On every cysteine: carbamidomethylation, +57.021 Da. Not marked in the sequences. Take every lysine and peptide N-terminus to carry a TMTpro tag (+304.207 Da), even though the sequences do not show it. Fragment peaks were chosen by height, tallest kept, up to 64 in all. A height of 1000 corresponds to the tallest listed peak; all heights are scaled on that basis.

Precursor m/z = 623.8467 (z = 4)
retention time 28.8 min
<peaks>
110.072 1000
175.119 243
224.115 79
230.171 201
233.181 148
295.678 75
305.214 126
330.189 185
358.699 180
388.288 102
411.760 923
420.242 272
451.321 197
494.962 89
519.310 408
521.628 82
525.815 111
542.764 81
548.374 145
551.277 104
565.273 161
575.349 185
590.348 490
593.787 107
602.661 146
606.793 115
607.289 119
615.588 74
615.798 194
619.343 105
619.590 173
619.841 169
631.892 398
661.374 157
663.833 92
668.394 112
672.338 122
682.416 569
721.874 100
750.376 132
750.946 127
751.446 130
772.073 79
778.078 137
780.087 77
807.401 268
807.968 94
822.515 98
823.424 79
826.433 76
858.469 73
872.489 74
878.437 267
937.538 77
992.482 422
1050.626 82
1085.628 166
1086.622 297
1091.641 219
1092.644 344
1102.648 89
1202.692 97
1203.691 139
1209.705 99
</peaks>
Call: DVACGANHTLVLDSQKR
Conf.: 99%
Elemental formula: C93[13C]14H180N28[15N]4O33S
Monoisotopic mass: 2491.3462 Da
Error: +4.6 ppm
Share of listed intensity explained: 64%
Protein match: Protein RCC2 (RCC2, Q9P258)
Taxon: Homo sapiens
Precursor neutral mass: 2491.358 Da
Order taken from the database: S14-K16
Ion assignments: y1 at 175.119, y4 at 822.515, y4^2 at 411.760, y5 at 937.538, y6 at 1050.626, y6^2 at 525.815, y7^2 at 575.349, y8^2 at 631.892, y9^2 at 682.416, y10^2 at 750.946, y11^2 at 807.968, b1 at 420.242, b2 at 519.310, b3 at 590.348, b4 at 750.376, b5 at 807.401, b6 at 878.437, b7 at 992.482, b8^2 at 565.273, b9^2 at 615.798, b10^2 at 672.338, b11^2 at 721.874, b9-18^2 at 606.793, b9-17^2 at 607.289, b10-17^2 at 663.833, parent-18^4 at 619.343, parent-17^4 at 619.590, imm(H) at 110.072, tag ion at 305.214, parent-17^4 isotope at 619.841, y10^2 isotope at 751.446

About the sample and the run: Species sampled: Homo sapiens. Sample details: material: cells; health: childhood B cell precursor acute lymphoblastic leukemia; extract: soluble protein after heat treatment; fraction: 56. Enzyme: trypsin. Data were collected with HCD fragmentation on Q Exactive HF.